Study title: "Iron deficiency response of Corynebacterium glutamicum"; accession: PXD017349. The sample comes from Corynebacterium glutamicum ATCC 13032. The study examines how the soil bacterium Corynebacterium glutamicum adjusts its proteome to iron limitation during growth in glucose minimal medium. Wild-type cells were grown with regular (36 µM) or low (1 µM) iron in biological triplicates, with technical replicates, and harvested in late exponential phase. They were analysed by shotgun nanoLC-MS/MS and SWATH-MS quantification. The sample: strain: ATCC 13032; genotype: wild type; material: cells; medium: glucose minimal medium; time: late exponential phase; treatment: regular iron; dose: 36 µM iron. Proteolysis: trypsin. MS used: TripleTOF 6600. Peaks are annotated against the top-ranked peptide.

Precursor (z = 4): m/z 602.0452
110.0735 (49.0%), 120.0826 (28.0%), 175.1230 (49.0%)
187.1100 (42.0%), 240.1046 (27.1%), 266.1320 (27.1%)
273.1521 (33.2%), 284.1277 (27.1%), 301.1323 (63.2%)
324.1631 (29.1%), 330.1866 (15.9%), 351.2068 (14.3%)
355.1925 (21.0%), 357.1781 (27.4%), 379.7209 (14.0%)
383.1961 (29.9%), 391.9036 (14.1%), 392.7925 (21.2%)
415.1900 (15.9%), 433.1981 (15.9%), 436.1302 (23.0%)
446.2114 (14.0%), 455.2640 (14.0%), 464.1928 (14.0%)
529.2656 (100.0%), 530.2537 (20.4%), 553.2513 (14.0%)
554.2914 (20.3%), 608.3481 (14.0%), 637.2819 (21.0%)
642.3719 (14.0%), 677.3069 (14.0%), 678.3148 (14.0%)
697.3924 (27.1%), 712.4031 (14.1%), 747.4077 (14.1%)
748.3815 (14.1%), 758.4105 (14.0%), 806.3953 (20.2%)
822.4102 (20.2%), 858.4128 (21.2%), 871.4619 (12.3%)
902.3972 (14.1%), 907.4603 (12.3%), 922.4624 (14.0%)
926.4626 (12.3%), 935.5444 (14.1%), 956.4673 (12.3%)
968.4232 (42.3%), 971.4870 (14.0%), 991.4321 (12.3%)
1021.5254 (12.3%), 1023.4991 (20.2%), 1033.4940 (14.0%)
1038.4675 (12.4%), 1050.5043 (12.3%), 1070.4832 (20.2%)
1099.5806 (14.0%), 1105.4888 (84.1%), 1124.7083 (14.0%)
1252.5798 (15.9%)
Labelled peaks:
y5	529.2656
y8 +TDL	858.4128
y18^2+	971.4870
b2 +HY	301.1323
b3 +Y	464.1928
b5 +GR	677.3069
b9	1105.4888
b9^2+	553.2513
y4-NH3	415.1900
b7-NH3	902.3972
H immonium	110.0735
Sequence: HYYGRLEADPLTMTDLPEGAR
Match probability: 90%
Mods: none
Chemical formula: C105H161N29O34S
Bonds covered: 6 of 20
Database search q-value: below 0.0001
Residues whose order the peaks leave open: H1-Y2, G4-R5, L6-D9, P10-M13, T14-L16, P17-R21